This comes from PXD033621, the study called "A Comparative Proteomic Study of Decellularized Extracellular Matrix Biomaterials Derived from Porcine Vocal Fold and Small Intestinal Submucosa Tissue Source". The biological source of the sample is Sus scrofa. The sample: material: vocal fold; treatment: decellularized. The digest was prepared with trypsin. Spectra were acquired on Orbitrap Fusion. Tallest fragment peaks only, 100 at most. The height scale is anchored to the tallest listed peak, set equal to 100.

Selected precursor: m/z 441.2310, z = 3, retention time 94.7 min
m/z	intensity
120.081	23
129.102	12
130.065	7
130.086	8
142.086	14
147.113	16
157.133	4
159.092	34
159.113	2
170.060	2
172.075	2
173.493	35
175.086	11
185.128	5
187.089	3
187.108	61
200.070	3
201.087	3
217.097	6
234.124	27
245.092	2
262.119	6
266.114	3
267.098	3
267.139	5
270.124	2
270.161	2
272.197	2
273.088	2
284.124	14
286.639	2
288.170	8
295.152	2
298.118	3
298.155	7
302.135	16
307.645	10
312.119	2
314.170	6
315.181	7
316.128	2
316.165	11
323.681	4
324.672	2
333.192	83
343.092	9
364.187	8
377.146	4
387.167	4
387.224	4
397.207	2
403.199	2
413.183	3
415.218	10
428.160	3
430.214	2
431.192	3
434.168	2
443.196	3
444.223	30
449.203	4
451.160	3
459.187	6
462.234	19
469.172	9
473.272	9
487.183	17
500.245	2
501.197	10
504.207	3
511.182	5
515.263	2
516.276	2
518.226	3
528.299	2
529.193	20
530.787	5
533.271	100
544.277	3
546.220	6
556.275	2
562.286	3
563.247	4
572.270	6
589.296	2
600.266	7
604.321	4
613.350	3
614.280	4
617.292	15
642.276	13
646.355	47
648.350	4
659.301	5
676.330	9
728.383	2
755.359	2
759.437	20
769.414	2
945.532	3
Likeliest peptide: NFDK(cm)ILAEWK (75%)
Observed mass: 1320.671 Da
Annotated peaks: 147.113 y1 +K, 333.192 y2 +W, 462.234 y3 +E, 533.271 y4 +A, 267.139 y4(2+), 646.355 y5 +L, 323.681 y5(2+), 759.437 y6 +I, 945.532 y7 +K(cm), 473.272 y7(2+), 530.787 y8(2+) +D, 604.321 y9(2+) +F, 262.119 b2 +NF, 377.146 b3 +D, 563.247 b4 +K(cm), 676.330 b5 +I, 129.102 y1-18, 130.086 y1-17, 315.181 y2-18, 316.165 y2-17, 444.223 y3-18, 515.263 y4-18, 245.092 b2-17, 546.220 b4-17, 659.301 b5-17, 234.124 a2, 157.133 internal LA-28, 185.128 internal LA, 201.087 internal AE, 298.118 internal EW-18, 302.135 internal DK(cm), 314.170 internal LAE, 316.128 internal EW, 387.167 internal AEW, 415.218 internal DK(cm)I, 449.203 internal FDK(cm), 528.299 internal DK(cm)IL, 562.286 internal FDK(cm)I, 120.081 imm. F, 159.092 imm. W